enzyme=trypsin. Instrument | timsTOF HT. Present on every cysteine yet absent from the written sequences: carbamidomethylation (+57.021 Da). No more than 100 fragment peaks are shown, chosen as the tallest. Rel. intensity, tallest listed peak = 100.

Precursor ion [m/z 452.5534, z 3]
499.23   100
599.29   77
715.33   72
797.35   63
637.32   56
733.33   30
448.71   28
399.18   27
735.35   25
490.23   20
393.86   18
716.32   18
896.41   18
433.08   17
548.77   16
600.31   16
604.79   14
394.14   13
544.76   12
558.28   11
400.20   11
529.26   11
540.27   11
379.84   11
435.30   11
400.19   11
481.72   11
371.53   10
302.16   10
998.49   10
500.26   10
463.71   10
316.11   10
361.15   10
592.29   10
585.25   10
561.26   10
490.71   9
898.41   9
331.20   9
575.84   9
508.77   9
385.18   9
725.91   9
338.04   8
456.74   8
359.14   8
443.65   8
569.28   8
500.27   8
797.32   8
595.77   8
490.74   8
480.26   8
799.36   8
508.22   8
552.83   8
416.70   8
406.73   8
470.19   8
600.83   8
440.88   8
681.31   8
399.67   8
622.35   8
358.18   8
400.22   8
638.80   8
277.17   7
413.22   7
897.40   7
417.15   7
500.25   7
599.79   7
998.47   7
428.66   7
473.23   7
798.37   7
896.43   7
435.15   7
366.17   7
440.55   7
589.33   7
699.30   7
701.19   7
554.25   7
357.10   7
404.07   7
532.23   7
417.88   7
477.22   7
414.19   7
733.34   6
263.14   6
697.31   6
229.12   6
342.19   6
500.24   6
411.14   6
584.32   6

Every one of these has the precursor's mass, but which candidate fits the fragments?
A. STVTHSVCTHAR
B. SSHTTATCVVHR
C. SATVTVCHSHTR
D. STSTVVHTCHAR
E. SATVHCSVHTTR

C
Matching b and y ions: 0 for A, 0 for B, 10 for C, 0 for D and 4 for E.

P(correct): 0.99
Interpreted peaks:
| m/z | ion |
|---|---|
| 399.18 | y6++ |
| 413.22 | y3 |
| 448.71 | y7++ |
| 490.23 | y8-H2O++ |
| 490.71 | y8-NH3++ |
| 499.23 | y8++ |
| 500.26 | y4 |
| 540.27 | y9-NH3++ |
| 548.77 | y9++ |
| 599.29 | y10++ |
| 637.32 | y5 |
| 797.35 | y6 |
| 896.41 | y7 |